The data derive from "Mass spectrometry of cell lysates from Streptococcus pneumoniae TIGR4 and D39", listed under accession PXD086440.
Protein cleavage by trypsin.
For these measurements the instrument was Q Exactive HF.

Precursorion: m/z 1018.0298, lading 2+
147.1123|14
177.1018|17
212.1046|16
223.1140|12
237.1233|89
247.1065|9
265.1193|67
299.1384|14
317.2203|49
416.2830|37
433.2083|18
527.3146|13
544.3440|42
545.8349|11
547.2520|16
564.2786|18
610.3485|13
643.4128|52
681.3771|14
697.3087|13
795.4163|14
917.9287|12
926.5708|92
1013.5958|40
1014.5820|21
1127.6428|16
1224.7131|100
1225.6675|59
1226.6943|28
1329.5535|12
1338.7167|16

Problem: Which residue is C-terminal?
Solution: K, that is, lysine.

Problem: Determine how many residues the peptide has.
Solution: The peptide is 19 residues long.

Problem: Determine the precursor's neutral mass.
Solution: The calculation (m/z − 1.00728) × 2 returns 2034.045 Da.

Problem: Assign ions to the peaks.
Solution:
mz,ion
1224.71,y12+
926.57,y9+
237.12,a2+
265.12,b2+
643.41,y6+
317.22,y3+
544.34,y5+
1013.60,y10+
416.28,y4+
433.21,int(LGFD)
564.28,b5-H2O+
1338.72,y13+
1127.64,y11+
212.10,int(NP)
147.11,y1+
527.31,y5-NH3+
697.31,b6+
247.11,b2-H2O+

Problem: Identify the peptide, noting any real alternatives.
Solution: TYLGFDNPNSPSVVQVGLK
P(correct): 99%

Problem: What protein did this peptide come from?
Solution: Oligopeptide-binding protein AmiA (amiA, P18791, Streptococcus pneumoniae), residues 528 to 546.